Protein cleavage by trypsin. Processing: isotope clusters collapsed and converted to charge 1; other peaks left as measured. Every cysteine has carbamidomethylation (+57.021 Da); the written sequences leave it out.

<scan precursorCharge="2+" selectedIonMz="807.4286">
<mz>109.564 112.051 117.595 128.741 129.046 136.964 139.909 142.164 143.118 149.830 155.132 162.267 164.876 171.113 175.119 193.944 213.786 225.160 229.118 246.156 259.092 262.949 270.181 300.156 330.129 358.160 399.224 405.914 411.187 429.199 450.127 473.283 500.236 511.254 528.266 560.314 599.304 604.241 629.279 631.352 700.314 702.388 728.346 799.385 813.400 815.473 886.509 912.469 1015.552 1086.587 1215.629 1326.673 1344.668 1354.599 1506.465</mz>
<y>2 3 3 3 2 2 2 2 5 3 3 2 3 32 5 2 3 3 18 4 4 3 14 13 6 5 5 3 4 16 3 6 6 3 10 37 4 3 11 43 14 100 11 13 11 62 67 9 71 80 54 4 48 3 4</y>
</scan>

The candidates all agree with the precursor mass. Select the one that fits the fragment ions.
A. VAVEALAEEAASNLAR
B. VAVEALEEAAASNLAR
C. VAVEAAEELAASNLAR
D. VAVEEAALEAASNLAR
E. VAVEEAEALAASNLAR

Option: E; peptide: VAVEEAEALAASNLAR. Matched fragment ions of the b and y series: 12 for A, 12 for B, 14 for C, 16 for D and 20 for E.

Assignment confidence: 99%
Fragment annotation: 143.118 a2 | 171.113 b2 | 175.119 y1 | 229.118 internal VE | 246.156 y2 | 259.092 internal EE | 270.181 b3 | 300.156 internal AVE | 330.129 internal EEA | 358.160 internal VEE | 399.224 b4 | 429.199 internal AVEE | 473.283 y4 | 528.266 b5 | 560.314 y5 | 599.304 b6 | 631.352 y6 | 702.388 y7 | 728.346 b7 | 799.385 b8 | 815.473 y8 | 886.509 y9 | 912.469 b9 | 1015.552 y10 | 1086.587 y11 | 1215.629 y12 | 1326.673 y13-H2O | 1344.668 y13